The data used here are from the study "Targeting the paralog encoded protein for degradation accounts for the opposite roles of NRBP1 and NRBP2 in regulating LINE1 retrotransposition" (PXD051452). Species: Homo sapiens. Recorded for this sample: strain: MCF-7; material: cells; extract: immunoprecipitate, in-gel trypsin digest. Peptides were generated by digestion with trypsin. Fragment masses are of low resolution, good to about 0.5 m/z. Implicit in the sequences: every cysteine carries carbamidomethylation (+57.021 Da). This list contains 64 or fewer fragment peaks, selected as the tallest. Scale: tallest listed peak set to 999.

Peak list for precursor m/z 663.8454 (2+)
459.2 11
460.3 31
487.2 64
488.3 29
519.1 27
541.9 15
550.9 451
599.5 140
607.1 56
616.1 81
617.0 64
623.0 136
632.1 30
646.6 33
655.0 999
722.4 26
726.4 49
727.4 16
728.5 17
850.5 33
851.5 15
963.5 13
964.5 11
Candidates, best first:
1) EPHLQSM[Oxidation]LSLR	99%
Modified residues: oxidation on M7
Calculated mass: 1325.6762 Da
Mass error: +0.1 ppm
Explained intensity: 72%
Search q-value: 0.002
Source protein: Protein TANC2 (TANC2, Q9HCD6)
Residues: 495-505
Species: Homo sapiens
Observed mass: 1325.676 Da
Order not fixed by the main ion series: H3-L4, S6-R11
Peak annotations:
459.2 11 unknown
460.3 31 b4-NH3+
487.2 64 unknown
488.3 29 unknown
519.1 27 unknown
541.9 15 unknown
550.9 451 y9++
599.5 140 y10++
607.1 56 unknown
616.1 81 unknown
617.0 64 unknown
623.0 136 unknown
632.1 30 unknown
646.6 33 unknown
655.0 999 parent-H2O++
722.4 26 y6+
726.4 49 unknown
727.4 16 unknown
728.5 17 unknown
850.5 33 y7+
851.5 15 y7+ isotope
963.5 13 unknown
964.5 11 unknown